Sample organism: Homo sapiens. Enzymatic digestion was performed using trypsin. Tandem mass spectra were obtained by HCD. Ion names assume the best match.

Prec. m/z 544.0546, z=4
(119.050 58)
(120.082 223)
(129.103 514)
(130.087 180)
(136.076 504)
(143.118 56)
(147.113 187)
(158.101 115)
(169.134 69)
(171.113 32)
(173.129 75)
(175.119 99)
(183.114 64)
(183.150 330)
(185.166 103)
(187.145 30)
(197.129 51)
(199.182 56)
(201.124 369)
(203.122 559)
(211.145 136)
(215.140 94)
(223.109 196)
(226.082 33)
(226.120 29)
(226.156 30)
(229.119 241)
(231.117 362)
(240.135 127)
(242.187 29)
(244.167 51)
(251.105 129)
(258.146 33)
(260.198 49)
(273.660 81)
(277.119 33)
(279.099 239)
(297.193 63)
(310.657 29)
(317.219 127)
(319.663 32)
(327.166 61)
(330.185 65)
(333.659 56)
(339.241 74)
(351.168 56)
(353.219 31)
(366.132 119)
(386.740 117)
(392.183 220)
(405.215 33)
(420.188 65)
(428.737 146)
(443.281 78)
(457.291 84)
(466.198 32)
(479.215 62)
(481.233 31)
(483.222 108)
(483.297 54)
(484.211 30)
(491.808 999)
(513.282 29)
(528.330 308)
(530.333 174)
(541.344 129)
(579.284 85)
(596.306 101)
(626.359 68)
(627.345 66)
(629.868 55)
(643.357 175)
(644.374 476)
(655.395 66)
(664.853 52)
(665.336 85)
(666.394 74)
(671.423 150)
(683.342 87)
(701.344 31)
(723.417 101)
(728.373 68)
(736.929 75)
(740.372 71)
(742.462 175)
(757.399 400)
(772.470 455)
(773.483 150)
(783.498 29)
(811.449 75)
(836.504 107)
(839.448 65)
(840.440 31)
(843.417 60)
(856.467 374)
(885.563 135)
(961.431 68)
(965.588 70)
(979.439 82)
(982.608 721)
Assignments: 491.808 = y10++, 982.608 = y10, 129.103 = y1-H2O, 136.076 = imm(Y), 644.374 = y7, 772.470 = y8, 392.183 = int(YDL), 147.113 = y1, 130.087 = y1-NH3, 530.333 = y6, 885.563 = y9, 541.344 = y11++, 317.219 = y3, 240.135 = b2-H2O, 366.132 = int(SYD), 386.740 = y8++, 483.222 = b4-H2O, 596.306 = b10++, 683.342 = b6-H2O, 979.439 = b8, 443.281 = y9++, 736.929 = y14++, 339.241 = int(PLK), 965.588 = y10-NH3, 961.431 = b8-H2O, 627.345 = y7-NH3, 655.395 = y13++, 479.215 = int(LSYD), 483.297 = y10-NH3++, 260.198 = y2, 258.146 = b2, 701.344 = b6, 484.211 = b4-NH3, 242.187 = y2-H2O
Candidate: EKENLSYDLVPLKNGGVGIK (prob. 99%)
Formula: C97H161N25O31
Calculated mass: 2172.1790 Da
Cleavages seen: 13 of 19
Taxon: Homo sapiens
Measured neutral mass: 2172.189 Da
Residues the ladder does not order: E1-K2, E3-S6, G15-V17